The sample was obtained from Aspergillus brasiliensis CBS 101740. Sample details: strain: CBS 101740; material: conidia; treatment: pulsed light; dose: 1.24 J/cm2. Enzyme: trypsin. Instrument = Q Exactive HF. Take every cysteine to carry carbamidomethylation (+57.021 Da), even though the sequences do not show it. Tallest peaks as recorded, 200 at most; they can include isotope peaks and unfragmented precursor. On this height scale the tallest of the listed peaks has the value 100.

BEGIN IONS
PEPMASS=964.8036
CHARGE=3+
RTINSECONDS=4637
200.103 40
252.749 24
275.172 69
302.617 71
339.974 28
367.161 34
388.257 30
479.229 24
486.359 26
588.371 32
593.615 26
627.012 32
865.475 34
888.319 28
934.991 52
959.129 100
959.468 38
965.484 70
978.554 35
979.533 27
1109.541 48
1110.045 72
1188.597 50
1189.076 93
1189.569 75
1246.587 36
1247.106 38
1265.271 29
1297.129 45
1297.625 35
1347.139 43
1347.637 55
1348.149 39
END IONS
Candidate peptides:
1. QATTDGTSFDYEDRDVILYNLSLGAK (probable)
PTMs: none | Formula: C126H194N32O46 | Intensity explained: 50% | Bond coverage: 9 of 25 | Protein: Peroxisomal hydratase-dehydrogenase-epimerase (ASPBRDRAFT_36029, A0A1L9UYQ0) | Residues: 618-643 | Order not fixed by the main ion series: Q1-A2, T3-D5, G6-T7, S8-D10, Y11-I17, Y19-N20, L21-S22, G24-K26
Assignments: 275.172 is y3 | 388.257 is y4 | 588.371 is y6 | 865.475 is y8 | 978.554 is y9 | 934.991 is y16++ | 1109.541 is y19++ | 1188.597 is y21++ | 1347.139 is y24++ | 200.103 is b2 | 959.129 is prec-NH3+++ | 959.468 is prec-NH3+++ M+1 | 1110.045 is y19++ M+1 | 1347.637 is y24++ M+1 | 1348.149 is y24++ M+2